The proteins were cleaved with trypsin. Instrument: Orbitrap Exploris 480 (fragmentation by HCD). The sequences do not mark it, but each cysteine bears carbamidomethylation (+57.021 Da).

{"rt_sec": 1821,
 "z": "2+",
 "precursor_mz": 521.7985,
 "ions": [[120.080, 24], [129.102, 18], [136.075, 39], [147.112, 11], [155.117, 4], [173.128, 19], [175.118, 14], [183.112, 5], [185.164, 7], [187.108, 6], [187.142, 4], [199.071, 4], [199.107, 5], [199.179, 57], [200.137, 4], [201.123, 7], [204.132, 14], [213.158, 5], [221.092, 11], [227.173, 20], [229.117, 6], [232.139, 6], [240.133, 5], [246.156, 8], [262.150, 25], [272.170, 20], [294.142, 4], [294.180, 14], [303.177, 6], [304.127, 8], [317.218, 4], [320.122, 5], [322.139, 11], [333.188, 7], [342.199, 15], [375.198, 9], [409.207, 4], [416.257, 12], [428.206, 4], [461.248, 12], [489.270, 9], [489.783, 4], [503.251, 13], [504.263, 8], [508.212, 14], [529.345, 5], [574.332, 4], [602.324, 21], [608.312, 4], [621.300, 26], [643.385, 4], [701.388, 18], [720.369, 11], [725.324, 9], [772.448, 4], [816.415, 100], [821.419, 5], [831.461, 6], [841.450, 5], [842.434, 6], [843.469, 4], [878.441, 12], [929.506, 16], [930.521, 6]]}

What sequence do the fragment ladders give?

Neutral precursor mass: 1041.582 Da, from m/z 521.7985 at charge 2+.

y ladder, starting at 19.018 for water plus a proton, read from the C-terminus:
y1 175.118: +156.100 = R
y2 246.156: +71.038 = A
y3 375.198: +129.042 = E
y4 503.251: +128.053 = Q
y5 602.324: +99.073 = V
y6 701.388: +99.064 = V
y7 816.415: +115.027 = D
y8 929.506: +113.091 = L/I
Last y ion to whole peptide (MH+): 113.08 = L/I

b ions: N-terminus first, starting mass one proton (1.007):
b2 227.173: +226.166 = tentatively L/I + L/I
b3 342.199: +115.026 = D

The match is IIDVVQEAR (calculated mass 1041.582 Da). The mass differences alone cannot distinguish L from I.

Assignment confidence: 0.99
Identified fragments:
ion	m/z
y1	175.118
a2	199.179
b2	227.173
y2	246.156
b3	342.199
y3	375.198
y4	503.251
y5	602.324
y6	701.388
y7	816.415
y8	929.506